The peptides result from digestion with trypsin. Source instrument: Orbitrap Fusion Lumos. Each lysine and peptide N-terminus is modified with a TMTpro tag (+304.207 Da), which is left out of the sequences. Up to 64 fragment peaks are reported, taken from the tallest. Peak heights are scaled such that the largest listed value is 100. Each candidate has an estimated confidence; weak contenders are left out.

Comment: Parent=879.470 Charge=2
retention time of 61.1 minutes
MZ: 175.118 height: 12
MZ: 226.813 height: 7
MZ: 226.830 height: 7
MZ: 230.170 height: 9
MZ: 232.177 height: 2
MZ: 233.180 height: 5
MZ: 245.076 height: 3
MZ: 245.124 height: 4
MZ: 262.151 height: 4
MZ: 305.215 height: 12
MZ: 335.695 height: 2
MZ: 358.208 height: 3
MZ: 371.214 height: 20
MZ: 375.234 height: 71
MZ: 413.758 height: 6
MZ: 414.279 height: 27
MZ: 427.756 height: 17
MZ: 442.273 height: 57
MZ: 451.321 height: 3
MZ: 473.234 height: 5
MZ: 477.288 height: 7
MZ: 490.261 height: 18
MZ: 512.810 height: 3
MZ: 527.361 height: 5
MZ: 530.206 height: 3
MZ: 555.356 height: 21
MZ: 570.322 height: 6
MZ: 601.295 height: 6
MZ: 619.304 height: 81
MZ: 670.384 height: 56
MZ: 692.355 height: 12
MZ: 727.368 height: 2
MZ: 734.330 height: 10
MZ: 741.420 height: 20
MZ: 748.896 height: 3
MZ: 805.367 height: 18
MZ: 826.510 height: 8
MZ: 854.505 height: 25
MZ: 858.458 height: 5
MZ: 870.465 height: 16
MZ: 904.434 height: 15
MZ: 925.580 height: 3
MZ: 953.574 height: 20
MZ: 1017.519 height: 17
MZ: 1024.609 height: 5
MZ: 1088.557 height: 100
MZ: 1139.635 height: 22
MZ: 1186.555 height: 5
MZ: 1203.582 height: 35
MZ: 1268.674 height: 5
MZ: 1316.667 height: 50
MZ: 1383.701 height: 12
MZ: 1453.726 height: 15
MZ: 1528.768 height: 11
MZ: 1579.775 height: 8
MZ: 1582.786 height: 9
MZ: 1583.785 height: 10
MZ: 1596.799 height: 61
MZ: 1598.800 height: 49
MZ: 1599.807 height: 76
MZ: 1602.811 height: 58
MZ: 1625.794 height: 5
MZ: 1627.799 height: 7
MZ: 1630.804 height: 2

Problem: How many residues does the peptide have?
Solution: Number of residues: 13.

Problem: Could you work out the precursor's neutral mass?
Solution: The calculation (m/z − 1.00728) × 2 returns 1756.925 Da.

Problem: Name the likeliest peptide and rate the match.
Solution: HLDALVADEDLSR (confidence 99%)

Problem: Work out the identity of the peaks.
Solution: 175.118 = y1 | 262.151 = y2 | 375.234 = y3 | 490.261 = y4 | 619.304 = y5 | 734.330 = y6 | 805.367 = y7 | 904.434 = y8 | 1017.519 = y9 | 1088.557 = y10 | 1203.582 = y11 | 1316.667 = y12 | 442.273 = b1 | 555.356 = b2 | 670.384 = b3 | 741.420 = b4 | 854.505 = b5 | 953.574 = b6 | 477.288 = b6^2 | 1024.609 = b7 | 512.810 = b7^2 | 1139.635 = b8 | 570.322 = b8^2 | 1268.674 = b9 | 1383.701 = b10 | 692.355 = b10^2 | 748.896 = b11^2 | 245.124 = y2-17 | 358.208 = y3-17 | 473.234 = y4-17 | 601.295 = y5-18 | 1186.555 = y11-17 | 414.279 = a1 | 527.361 = a2 | 826.510 = a5 | 925.580 = a6 | 870.465 = parent-18^2 | 245.076 = internal-DE | 305.215 = intact tag

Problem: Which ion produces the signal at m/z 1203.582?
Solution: The ion at m/z 1203.582 is y11, corresponding to the last 11 residues (DALVADEDLSR), charge 1+.